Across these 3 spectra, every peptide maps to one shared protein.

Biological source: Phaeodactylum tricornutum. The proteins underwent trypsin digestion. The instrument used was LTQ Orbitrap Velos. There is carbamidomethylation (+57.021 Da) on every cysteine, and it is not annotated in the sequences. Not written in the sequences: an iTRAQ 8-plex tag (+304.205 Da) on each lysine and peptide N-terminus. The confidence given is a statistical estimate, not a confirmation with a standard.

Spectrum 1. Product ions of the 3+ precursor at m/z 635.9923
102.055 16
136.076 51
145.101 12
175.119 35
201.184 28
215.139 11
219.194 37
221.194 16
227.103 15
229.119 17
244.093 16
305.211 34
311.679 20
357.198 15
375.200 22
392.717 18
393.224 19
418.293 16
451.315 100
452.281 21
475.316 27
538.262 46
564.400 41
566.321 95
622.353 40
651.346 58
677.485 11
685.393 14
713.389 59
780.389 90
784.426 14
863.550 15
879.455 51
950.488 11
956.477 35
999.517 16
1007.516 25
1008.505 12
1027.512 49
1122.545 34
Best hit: FNFADGAVELYAER
Chance of being right: 0.99
Fragment ions: {"566.321": "b2", "780.389": "y6", "713.389": "b3", "651.346": "y5", "136.076": "imm(Y)", "879.455": "y7", "1027.512": "b7", "538.262": "y4", "175.119": "y1", "956.477": "b6", "305.211": "intact tag", "1122.545": "y10", "1007.516": "y9", "375.200": "y3", "452.281": "b1", "229.119": "internal VE", "999.517": "a7", "244.093": "internal ADG", "102.055": "imm(E)", "685.393": "a3", "784.426": "b4", "950.488": "y8"}

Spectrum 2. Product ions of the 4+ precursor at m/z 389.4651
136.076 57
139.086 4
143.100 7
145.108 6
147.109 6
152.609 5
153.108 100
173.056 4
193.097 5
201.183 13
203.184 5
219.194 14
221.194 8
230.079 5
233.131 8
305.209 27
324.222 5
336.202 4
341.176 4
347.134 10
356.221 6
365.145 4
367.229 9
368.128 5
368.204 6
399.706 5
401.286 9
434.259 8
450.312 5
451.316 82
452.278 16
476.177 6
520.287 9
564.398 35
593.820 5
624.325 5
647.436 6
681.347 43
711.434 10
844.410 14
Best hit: FGDGYM(+15.99)IK
Chance of being right: 0.99
Fragment ions: {"451.316": "y1", "136.076": "imm(Y)", "681.347": "b4", "564.398": "y2", "305.209": "intact tag", "452.278": "b1", "844.410": "b5", "711.434": "y3", "356.221": "y3(2+)", "647.436": "y3-CH4SO", "624.325": "b3", "324.222": "y3-CH4SO(2+)", "368.128": "internal GYM(+15.99)", "173.056": "internal GD"}

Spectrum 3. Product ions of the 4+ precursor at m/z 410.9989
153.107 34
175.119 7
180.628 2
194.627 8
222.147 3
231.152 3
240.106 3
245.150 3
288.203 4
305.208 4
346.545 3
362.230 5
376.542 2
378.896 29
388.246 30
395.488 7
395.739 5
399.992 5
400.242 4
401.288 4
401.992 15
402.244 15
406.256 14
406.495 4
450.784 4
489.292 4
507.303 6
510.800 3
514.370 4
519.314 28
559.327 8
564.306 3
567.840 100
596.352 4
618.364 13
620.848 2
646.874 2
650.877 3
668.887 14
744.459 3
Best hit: TTPHRTELIIR
Chance of being right: 0.99
Fragment ions: {"567.840": "y9(2+)", "378.896": "y9(3+)", "519.314": "y8(2+)", "406.256": "b1", "618.364": "y10(2+)", "559.327": "y9-NH3(2+)", "175.119": "y1", "507.303": "b2", "288.203": "y2", "450.784": "y7(2+)", "401.288": "y3", "489.292": "b2-H2O", "406.495": "p-H2O(4+)", "514.370": "y4", "346.545": "y8(3+)", "564.306": "b7(2+)", "510.800": "y8-NH3(2+)", "744.459": "y6", "620.848": "b8(2+)", "376.542": "b7(3+)"}

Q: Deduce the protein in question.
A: 40S ribosomal protein S3 (PTTT1_LOCUS48899, A0A8J9X6S6).

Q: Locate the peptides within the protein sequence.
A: TTPHRTELIIR (37-47), FNFADGAVELYAER (73-86), FGDGYMIK (148-155).

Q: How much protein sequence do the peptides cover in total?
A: The protein has 213 residues and they cover 33 of them (15%).